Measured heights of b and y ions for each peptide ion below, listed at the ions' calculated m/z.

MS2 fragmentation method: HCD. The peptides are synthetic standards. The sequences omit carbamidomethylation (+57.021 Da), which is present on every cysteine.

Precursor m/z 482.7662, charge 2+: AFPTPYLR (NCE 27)
BEGIN PEAKS
175.119,3 = y(1)
219.113,17 = b(2)
274.663,15 = y(4)++
325.187,3 = y(5)++
373.713,93 = y(6)++
447.248,3 = y(7)++
451.266,2 = y(3)
548.319,100 = y(4)
649.367,14 = y(5)
746.420,94 = y(6)
END PEAKS

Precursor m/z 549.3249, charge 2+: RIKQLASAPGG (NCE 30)
BEGIN PEAKS
230.114,100 = y(3)
301.151,8 = y(4)
399.253,2 = b(7)++
434.772,6 = b(8)++
483.298,5 = b(9)++
511.809,1 = b(10)++
526.346,1 = b(4)
639.430,3 = b(5)
710.467,6 = b(6)
797.499,5 = b(7)
868.536,66 = b(8)
END PEAKS

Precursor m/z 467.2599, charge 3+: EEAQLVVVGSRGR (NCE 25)
BEGIN PEAKS
259.092,8 = b(2)
266.651,6 = y(5)++
316.185,12 = y(6)++
365.720,63 = y(7)++
415.254,85 = y(8)++
471.796,100 = y(9)++
535.825,28 = y(10)++
571.344,47 = y(11)++
635.865,3 = y(12)++
END PEAKS

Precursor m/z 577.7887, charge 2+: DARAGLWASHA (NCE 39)
BEGIN PEAKS
187.071,7 = b(2)
227.114,100 = y(2)
314.146,29 = y(3)
343.172,11 = b(3)
385.183,8 = y(4)
385.701,7 = b(7)++
414.210,3 = b(4)
421.219,3 = b(8)++
471.231,6 = b(5)
484.757,3 = y(9)++
520.275,8 = y(10)++
533.265,3 = b(10)++
571.262,3 = y(5)
584.315,33 = b(6)
741.368,2 = y(7)
770.394,34 = b(7)
812.405,3 = y(8)
841.432,30 = b(8)
928.464,47 = b(9)
END PEAKS

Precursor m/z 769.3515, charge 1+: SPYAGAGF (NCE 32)
BEGIN PEAKS
166.086,10 = y(1)
185.092,40 = b(2)
223.108,28 = y(2)
294.145,11 = y(3)
348.155,100 = b(3)
351.166,5 = y(4)
419.193,53 = b(4)
422.203,20 = y(5)
476.214,32 = b(5)
547.251,33 = b(6)
604.273,11 = b(7)
682.320,10 = y(7)
END PEAKS

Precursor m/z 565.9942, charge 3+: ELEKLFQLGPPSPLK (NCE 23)
BEGIN PEAKS
147.113,4 = y(1)
243.134,5 = b(2)
319.697,63 = y(6)++
348.208,24 = y(7)++
357.250,5 = y(3)
404.750,9 = y(8)++
444.282,2 = y(4)
444.745,7 = b(7)++
468.779,5 = y(9)++
501.287,6 = b(8)++
529.798,8 = b(9)++
541.334,30 = y(5)
578.324,1 = b(10)++
613.356,1 = b(5)
638.387,100 = y(6)
662.903,5 = y(12)++
695.409,84 = y(7)
727.424,20 = y(13)++
760.424,5 = b(6)
783.966,2 = y(14)++
808.493,27 = y(8)
888.483,10 = b(7)
1001.567,3 = b(8)
1058.588,4 = b(9)
END PEAKS

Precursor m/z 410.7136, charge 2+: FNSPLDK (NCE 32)
BEGIN PEAKS
147.113,26 = y(1)
236.642,6 = y(4)++
262.119,24 = b(2)
262.140,65 = y(2)
349.151,4 = b(3)
375.224,24 = y(3)
472.277,100 = y(4)
559.309,95 = y(5)
673.352,67 = y(6)
END PEAKS

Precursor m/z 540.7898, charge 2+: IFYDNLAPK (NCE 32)
BEGIN PEAKS
147.113,5 = y(1)
244.166,57 = y(2)
261.160,25 = b(2)
315.203,19 = y(3)
410.714,1 = y(7)++
428.287,4 = y(4)
542.330,13 = y(5)
653.293,4 = b(5)
657.357,23 = y(6)
820.420,100 = y(7)
967.488,42 = y(8)
END PEAKS

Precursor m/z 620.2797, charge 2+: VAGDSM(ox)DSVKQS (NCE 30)
BEGIN PEAKS
171.113,96 = b(2)
228.134,14 = b(3)
234.108,43 = y(2)
362.203,59 = y(3)
548.304,14 = y(5)
570.745,39 = y(11)++
810.366,28 = y(7)
878.356,21 = b(9)
897.398,21 = y(8)
1006.451,20 = b(10)
1069.447,100 = y(10)
1140.484,20 = y(11)
END PEAKS

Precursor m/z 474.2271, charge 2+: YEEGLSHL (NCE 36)
BEGIN PEAKS
269.161,100 = y(2)
293.113,35 = b(2)
356.193,57 = y(3)
469.277,6 = y(4)
526.298,36 = y(5)
655.341,28 = y(6)
784.384,20 = y(7)
END PEAKS